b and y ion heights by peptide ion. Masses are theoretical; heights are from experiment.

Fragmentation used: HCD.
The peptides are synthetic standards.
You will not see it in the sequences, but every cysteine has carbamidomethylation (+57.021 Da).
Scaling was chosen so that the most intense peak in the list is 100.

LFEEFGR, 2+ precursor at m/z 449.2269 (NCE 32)
175.119	12	y1
232.140	7	y2
261.160	16	b2
379.209	23	y3
508.251	32	y4
637.294	100	y5
784.362	56	y6

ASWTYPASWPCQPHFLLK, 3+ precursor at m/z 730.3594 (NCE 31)
147.113	18	y1
159.076	9	b2
260.197	9	y2
345.156	3	b3
373.281	8	y3
446.203	8	b4
520.349	5	y4
570.305	34	y9²⁺
663.345	9	y10²⁺
706.861	4	y11²⁺
742.379	4	y12²⁺
754.461	37	y6
790.906	59	y13²⁺
872.437	19	y14²⁺
922.961	3	y15²⁺
1042.550	4	y8
1139.603	100	y9
1325.682	9	y10
1412.714	4	y11

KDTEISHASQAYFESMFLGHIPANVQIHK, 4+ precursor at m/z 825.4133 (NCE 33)
147.113	14	y1
173.092	5	b3²⁺
244.129	9	b2
284.172	24	y2
397.256	9	y3
406.201	21	b7²⁺
441.719	10	b8²⁺
453.761	4	y8²⁺
485.235	14	b9²⁺
525.314	4	y4
549.265	17	b10²⁺
584.783	29	b11²⁺
587.304	7	b5
609.274	11	b16³⁺
666.315	16	b12²⁺
674.336	9	b6
738.426	6	y6
739.849	9	b13²⁺
804.370	14	b14²⁺
811.394	12	b7
846.456	8	y15²⁺
847.886	11	b15²⁺
882.432	9	b8
906.516	100	y8
969.464	7	b9
984.512	13	y17²⁺
985.492	7	y26³⁺
986.941	6	b17²⁺
1066.043	6	y18²⁺
1213.680	10	y11

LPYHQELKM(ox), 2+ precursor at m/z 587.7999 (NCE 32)
166.053	85	y1
211.144	22	b2
294.148	32	y2
320.166	1	b5²⁺
374.207	6	b3
384.687	6	b6²⁺
401.200	28	y6²⁺
407.232	15	y3
441.229	2	b7²⁺
482.731	20	y7²⁺
505.277	8	b8²⁺
511.266	12	b4
531.258	100	y8²⁺
536.275	9	y4
639.325	10	b5
664.333	15	y5
768.367	62	b6
801.392	37	y6
881.452	38	b7
964.456	25	y7
1009.547	13	b8
1061.508	10	y8

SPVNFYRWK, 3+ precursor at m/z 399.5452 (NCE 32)
147.113	79	y1
185.092	36	b2
326.682	6	y4²⁺
333.192	9	y2
400.216	40	y5²⁺
457.238	70	y6²⁺
489.293	24	y3
506.772	48	y7²⁺
555.298	8	y8²⁺
652.357	77	y4
799.425	75	y5
913.468	100	y6
1012.536	18	y7

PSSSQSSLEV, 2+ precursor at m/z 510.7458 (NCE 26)
118.086	97	y1
247.129	25	y2
487.215	17	b5
661.279	27	b7
774.363	32	b8
903.405	100	b9

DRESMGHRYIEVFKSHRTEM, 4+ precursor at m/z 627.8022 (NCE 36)
150.058	13	y1
272.135	5	b2
279.101	1	y2
323.815	1	b8³⁺
337.158	11	y5²⁺
378.170	3	b9³⁺
380.674	16	y6²⁺
401.178	2	b3
415.865	2	b10³⁺
444.721	12	y7²⁺
458.879	16	b11³⁺
485.220	9	b8²⁺
491.902	2	b12³⁺
518.256	7	y8²⁺
536.250	12	y4
566.751	6	b9²⁺
567.790	4	y9²⁺
612.633	6	b15³⁺
623.293	17	b10²⁺
632.311	1	y10²⁺
658.320	3	b16³⁺
673.309	25	y5
676.272	4	b6
687.815	100	b11²⁺
703.344	2	y17³⁺
737.349	38	b12²⁺
746.358	2	y18³⁺
760.341	67	y6
787.050	2	b19³⁺
798.392	4	y19³⁺
810.883	22	b13²⁺
813.331	2	b7
874.930	8	b14²⁺
888.436	17	y7
1035.504	5	y8